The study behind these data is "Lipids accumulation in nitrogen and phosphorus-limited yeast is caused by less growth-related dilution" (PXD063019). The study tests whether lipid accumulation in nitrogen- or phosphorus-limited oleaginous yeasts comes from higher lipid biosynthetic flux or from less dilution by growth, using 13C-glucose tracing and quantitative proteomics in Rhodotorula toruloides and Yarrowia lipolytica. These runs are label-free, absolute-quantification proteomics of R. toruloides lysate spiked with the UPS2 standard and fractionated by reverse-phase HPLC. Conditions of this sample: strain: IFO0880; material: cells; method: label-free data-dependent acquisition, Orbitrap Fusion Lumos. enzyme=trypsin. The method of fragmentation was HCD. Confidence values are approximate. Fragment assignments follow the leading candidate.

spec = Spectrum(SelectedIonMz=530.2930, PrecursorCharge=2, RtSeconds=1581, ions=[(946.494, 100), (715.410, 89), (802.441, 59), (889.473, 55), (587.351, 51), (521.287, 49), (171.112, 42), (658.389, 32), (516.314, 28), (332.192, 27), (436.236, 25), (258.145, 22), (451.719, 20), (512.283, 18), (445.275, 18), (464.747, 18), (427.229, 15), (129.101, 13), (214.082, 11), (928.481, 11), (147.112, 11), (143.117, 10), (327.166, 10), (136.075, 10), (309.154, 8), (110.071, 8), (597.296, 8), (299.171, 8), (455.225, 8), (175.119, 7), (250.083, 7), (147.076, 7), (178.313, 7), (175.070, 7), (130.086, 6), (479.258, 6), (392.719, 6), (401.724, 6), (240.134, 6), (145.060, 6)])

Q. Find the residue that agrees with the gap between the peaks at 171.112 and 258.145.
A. The interval measures 87.033 and matches serine (S), residue mass 87.032.

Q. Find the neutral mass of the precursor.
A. That works out to 1058.571 Da: (m/z − 1.00728) × 2.

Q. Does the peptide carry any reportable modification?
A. No reportable modification.

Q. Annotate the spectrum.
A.
147.112	y1
332.192	y3
445.275	y4
516.314	y5
587.351	y6
658.389	y7
715.410	y8
802.441	y9
401.724	y9^2
889.473	y10
946.494	y11
171.112	b2
258.145	b3
129.101	y1-H2O
130.086	y1-NH3
392.719	y9-H2O^2
436.236	y10-H2O^2
928.481	y11-H2O
464.747	y11-H2O^2
240.134	b3-H2O
327.166	b4-H2O
455.225	b6-H2O
597.296	b8-H2O
143.117	a2
521.287	prec-H2O^2
145.060	internal GS
147.076	internal SS-CO
175.070	internal SS
299.171	internal LGQ

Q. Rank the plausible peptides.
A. LGSSGAAALGQK
ID confidence: 99%

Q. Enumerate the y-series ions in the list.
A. y1, y3, y4, y5, y6, y7, y8, y9, y10 and y11.